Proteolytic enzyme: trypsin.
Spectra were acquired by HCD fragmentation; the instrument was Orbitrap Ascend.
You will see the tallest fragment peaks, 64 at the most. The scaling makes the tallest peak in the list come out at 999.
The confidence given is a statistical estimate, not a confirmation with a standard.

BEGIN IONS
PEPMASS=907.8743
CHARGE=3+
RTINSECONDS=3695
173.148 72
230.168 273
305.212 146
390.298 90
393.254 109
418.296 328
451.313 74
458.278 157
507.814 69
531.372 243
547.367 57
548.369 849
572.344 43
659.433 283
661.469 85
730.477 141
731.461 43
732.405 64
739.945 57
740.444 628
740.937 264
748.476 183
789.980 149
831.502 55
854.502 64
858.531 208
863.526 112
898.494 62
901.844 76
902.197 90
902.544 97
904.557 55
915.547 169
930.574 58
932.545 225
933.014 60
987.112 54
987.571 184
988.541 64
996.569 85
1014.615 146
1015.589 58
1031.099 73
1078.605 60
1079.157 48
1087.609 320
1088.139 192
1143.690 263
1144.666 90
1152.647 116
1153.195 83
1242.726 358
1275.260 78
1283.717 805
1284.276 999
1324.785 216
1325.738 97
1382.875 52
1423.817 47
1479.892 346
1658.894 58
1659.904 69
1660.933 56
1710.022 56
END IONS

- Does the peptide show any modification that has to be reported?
  Yes, the peptide is modified: a TMTpro tag on the N-terminus, a TMTpro tag on K12 and a TMTpro tag on K17.

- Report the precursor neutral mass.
  Neutral mass: 2720.601 Da; formula: (m/z − 1.00728) × 3.

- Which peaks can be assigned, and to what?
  {"y1 +K(tmtpro)": 451.313, "y2 +P": 548.369, "y4 +SL": 748.476, "y5 +D": 863.526, "y8 +PSK(tmtpro)": 1479.892, "y8^2": 740.444, "y9^2 +V": 789.980, "y10^2 +E": 854.502, "y12^2 +GV": 932.545, "y13^2 +Q": 996.569, "y16^2 +LQA": 1152.647, "b1 +(tmtpro)-L": 418.296, "b2 +L": 531.372, "b3 +Q": 659.433, "b4 +A": 730.477, "b5 +Q": 858.531, "b6 +G": 915.547, "b7 +V": 1014.615, "b9 +EV": 1242.726, "b13^2": 987.571, "b14^2 +S": 1031.099, "y4-17": 731.461, "y15-17^2": 1087.609, "b15-18^2": 1078.605, "a1": 390.298, "p-17^3": 902.197, "intact tag": 305.212}

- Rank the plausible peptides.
  (tmtpro)-LLQAQGVEVPSK(tmtpro)DSLPK(tmtpro) (prob. 0.99)

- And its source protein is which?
  Eukaryotic translation initiation factor 5B (EIF5B, O60841, Homo sapiens), residues 425 to 441 (other genes whose proteins hold it: 1).

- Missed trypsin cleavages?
  1 found, after K12.

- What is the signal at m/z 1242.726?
  m/z 1242.726, ion b9, the first 9 residues (LLQAQGVEV), charge 1+.